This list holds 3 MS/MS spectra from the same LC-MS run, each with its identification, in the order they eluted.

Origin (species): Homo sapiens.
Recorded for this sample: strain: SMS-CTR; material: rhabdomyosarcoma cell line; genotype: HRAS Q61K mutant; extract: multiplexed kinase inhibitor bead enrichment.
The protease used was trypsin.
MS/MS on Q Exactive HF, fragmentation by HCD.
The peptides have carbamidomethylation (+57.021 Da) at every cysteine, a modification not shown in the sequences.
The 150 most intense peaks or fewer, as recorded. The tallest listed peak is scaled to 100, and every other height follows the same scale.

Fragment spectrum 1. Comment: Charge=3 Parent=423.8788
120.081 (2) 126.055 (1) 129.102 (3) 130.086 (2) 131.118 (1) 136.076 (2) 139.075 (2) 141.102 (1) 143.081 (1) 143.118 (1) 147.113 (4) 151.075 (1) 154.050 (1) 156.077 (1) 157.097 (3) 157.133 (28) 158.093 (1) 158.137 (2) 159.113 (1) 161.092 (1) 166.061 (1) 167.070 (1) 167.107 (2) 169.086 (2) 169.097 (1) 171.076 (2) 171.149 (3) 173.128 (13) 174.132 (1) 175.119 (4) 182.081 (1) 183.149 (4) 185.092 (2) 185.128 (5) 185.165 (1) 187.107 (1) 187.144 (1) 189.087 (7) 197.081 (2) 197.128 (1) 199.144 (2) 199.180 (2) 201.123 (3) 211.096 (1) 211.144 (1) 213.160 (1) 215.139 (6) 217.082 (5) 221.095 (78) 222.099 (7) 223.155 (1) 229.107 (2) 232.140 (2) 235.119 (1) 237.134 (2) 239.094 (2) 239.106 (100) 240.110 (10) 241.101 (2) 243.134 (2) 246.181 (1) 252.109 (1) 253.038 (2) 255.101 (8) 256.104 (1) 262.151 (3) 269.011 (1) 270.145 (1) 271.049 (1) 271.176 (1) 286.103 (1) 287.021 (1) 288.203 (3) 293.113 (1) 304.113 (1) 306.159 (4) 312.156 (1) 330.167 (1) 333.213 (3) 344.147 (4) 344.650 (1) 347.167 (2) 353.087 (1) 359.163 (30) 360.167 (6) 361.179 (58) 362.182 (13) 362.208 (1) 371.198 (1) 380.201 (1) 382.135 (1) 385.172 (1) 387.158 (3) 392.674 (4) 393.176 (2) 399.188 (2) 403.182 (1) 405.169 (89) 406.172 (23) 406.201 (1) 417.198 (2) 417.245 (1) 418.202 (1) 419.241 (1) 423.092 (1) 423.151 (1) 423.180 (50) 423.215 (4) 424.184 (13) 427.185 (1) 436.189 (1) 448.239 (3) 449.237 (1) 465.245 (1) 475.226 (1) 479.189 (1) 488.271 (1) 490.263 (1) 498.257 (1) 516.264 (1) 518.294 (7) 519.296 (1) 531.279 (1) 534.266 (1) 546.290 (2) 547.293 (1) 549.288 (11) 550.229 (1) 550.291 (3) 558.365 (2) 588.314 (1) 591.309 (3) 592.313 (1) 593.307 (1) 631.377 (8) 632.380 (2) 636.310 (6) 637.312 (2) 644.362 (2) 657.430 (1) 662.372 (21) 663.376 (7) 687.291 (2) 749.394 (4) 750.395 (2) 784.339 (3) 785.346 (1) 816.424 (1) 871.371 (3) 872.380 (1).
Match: SLVVSPHEDMR
Estimated confidence: strong
Alternative assignments: n/a
Theoretical neutral mass: 1268.6183 Da; Intensity explained: 6%; Backbone bonds with an ion: 8 of 10; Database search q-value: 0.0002; Source protein: Serine/threonine-protein kinase mTOR (MTOR, P42345); Taxon: Homo sapiens
Peak assignments: 175.119 is y1 | 306.159 is y2 | 211.096 is y3(2+) | 550.229 is y4 | 687.291 is y5 | 344.147 is y5(2+) | 784.339 is y6 | 392.674 is y6(2+) | 871.371 is y7 | 436.189 is y7(2+) | 201.123 is b2 | 158.093 is y1-NH3 | 427.185 is y7-H2O(2+) | 173.128 is a2 | 174.132 is a2+i | 344.650 is y5(2+)+i | 393.176 is y6(2+)+i | 785.346 is y6+i | 872.380 is y7+i

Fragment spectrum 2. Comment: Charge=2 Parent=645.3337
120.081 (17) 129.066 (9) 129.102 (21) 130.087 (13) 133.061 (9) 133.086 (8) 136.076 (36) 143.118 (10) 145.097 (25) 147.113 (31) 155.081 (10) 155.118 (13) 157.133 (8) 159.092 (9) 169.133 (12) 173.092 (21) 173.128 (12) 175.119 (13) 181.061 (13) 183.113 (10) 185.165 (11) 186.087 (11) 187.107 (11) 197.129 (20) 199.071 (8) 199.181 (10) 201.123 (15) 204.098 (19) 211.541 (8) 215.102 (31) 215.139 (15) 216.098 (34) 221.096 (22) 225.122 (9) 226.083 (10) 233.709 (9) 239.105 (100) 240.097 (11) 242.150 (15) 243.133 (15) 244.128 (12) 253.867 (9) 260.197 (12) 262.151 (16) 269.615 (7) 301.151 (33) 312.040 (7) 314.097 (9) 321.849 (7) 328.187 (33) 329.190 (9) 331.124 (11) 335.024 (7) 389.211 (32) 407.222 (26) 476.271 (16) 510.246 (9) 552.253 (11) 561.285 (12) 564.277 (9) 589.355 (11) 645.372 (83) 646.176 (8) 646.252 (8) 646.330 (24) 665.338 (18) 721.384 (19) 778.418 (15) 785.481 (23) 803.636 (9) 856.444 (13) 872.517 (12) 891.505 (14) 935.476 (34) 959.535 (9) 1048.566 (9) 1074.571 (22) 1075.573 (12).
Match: SQDSSPVLSELK
Estimated confidence: very strong
Alternative assignments: n/a
Theoretical neutral mass: 1288.6511 Da; Intensity explained: 18%; Backbone bonds with an ion: 7 of 11; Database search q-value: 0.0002; Source protein: Serine/threonine-protein kinase Nek2 (NEK2, P51955); Taxon: Homo sapiens
Peak assignments: 147.113 is y1 | 260.197 is y2 | 476.271 is y4 | 589.355 is y5 | 785.481 is y7 | 959.535 is y9 | 1074.571 is y10 | 216.098 is b2 | 331.124 is b3 | 129.102 is y1-H2O | 130.087 is y1-NH3 | 199.071 is b2-NH3 | 314.097 is b3-NH3 | 1075.573 is y10+i

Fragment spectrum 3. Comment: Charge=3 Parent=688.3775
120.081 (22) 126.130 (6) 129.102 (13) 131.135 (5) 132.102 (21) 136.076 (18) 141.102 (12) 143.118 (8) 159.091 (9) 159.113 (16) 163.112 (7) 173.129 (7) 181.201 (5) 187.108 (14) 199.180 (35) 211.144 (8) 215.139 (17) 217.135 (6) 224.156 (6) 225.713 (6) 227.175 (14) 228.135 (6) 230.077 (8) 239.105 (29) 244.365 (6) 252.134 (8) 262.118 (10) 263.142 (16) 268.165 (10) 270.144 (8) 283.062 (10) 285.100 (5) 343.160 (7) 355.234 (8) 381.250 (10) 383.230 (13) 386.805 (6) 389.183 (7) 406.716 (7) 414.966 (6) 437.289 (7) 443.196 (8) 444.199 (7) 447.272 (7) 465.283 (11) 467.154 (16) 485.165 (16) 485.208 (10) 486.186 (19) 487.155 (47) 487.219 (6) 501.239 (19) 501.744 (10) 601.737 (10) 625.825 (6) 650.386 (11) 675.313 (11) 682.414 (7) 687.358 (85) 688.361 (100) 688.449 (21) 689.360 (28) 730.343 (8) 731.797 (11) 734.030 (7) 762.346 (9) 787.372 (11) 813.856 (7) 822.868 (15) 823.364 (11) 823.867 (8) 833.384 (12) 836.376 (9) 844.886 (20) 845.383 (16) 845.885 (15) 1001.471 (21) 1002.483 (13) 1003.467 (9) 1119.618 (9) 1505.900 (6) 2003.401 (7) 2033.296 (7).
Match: SVLPTAIPAVLPAASPCSSPK
Estimated confidence: strong
Alternative assignments: n/a
Theoretical neutral mass: 2062.1133 Da; Intensity explained: 13%; Backbone bonds with an ion: 6 of 20; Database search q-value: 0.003; Source protein: Serine/threonine-protein kinase D3 (PRKD3, O94806); Taxon: Homo sapiens
Peak assignments: 675.313 is y6 | 762.346 is y7 | 833.384 is y8 | 1001.471 is y10 | 501.239 is y10(2+) | 187.108 is b2 | 682.414 is b7 | 129.102 is y1-H2O | 159.113 is a2 | 501.744 is y10(2+)+i | 1002.483 is y10+i